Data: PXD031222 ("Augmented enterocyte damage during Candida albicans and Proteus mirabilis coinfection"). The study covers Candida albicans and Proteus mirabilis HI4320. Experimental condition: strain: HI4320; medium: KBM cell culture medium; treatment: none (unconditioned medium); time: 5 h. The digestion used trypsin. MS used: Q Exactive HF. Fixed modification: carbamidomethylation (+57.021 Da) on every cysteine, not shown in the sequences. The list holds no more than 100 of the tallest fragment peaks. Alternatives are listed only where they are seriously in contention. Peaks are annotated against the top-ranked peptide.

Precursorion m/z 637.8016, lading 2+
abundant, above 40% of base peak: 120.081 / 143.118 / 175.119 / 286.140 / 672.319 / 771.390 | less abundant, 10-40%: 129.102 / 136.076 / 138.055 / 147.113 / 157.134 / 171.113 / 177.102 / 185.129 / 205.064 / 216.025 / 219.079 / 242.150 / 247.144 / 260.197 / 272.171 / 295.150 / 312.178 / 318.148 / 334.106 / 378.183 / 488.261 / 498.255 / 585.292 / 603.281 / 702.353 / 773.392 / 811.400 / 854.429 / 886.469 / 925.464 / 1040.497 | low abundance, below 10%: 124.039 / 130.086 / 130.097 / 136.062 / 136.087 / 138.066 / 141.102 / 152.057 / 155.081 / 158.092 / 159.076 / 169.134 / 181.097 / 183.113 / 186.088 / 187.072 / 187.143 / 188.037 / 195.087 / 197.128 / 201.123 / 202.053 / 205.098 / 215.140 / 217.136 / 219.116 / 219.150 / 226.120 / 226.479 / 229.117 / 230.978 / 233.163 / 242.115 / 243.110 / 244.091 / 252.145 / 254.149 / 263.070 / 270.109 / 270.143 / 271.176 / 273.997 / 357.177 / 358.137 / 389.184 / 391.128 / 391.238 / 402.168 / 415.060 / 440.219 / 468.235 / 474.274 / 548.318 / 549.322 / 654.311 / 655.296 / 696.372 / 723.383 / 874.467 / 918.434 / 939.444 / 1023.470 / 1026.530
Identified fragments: 175.119 [y1] | 312.178 [y2] | 498.255 [y3] | 585.292 [y4] | 672.319 [y5] | 771.390 [y6] | 918.434 [y7] | 171.113 [b2] | 286.140 [b3] | 357.177 [b4] | 603.281 [b6] | 158.092 [y1-NH3] | 295.150 [y2-NH3] | 654.311 [y5-H2O] | 655.296 [y5-NH3] | 854.429 [y7-CH4SO] | 925.464 [y8-CH4SO] | 1040.497 [y9-CH4SO] | 143.118 [a2] | 318.148 [int AM(ox)V] | 334.106 [int DAM(ox)]
Interpretation: GIDAM(ox)VSSWHR
Match confidence: firm
Elemental formula: C54H83N17O17S
Error: +1.0 ppm
Intensity explained: 44%
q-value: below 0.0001
Taxon: Proteus mirabilis
Observed mass: 1273.589 Da
Residues the ladder does not order: G1-I2